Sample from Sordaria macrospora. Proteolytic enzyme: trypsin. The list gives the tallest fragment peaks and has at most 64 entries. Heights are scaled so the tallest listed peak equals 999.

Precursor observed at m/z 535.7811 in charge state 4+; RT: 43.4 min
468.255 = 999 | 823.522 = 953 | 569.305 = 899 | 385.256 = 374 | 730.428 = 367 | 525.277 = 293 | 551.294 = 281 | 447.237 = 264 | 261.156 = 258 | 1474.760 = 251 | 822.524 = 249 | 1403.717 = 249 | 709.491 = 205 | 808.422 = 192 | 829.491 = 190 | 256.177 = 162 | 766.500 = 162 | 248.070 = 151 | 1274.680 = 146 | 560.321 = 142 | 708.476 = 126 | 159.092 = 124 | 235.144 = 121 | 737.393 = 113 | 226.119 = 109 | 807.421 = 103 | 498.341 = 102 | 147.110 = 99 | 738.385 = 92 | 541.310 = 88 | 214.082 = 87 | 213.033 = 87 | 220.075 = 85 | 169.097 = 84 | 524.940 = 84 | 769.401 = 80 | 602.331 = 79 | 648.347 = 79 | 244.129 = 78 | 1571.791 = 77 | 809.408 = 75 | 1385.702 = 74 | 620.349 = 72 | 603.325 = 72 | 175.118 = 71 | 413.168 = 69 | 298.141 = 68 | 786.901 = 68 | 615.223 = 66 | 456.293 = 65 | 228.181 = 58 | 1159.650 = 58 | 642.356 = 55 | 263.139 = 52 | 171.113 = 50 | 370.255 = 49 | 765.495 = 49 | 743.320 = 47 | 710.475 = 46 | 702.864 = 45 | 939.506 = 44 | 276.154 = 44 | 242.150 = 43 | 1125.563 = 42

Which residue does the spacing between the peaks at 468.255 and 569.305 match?
The two peaks differ by 101.050; this matches threonine (T), residue mass 101.048.

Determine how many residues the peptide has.
19 residues long.

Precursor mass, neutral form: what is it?
It comes to 2139.095 Da, via (m/z − 1.00728) × 4.

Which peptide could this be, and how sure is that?
RVPDTPAEDSDKVGLIWNK
Est. probability: 99%

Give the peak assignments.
{"147.110": "y1", "159.092": "immonium W", "169.097": "PA internal", "171.113": "GL internal", "226.119": "b4-NH3++", "228.181": "a2", "244.129": "y2-NH3", "256.177": "b2", "261.156": "y2", "276.154": "b5-H2O++", "298.141": "PAE internal", "413.168": "PAED internal", "447.237": "y3", "468.255": "b4", "541.310": "a5", "551.294": "b5-H2O", "560.321": "y4", "569.305": "b5", "615.223": "PAEDSD internal", "648.347": "b6-H2O", "730.428": "y6", "737.393": "b7", "829.491": "y7", "1159.650": "y10", "1274.680": "y11", "1385.702": "y12-H2O", "1403.717": "y12", "1474.760": "y13", "1571.791": "y14"}
Likely also present: SC[Carbamidomethyl]GGPIIPLR/2 at m/z 535.30, with y1 175.118, b2 248.070, y3 385.256, y4 498.341, y6 708.476, y7 765.495, y8 822.524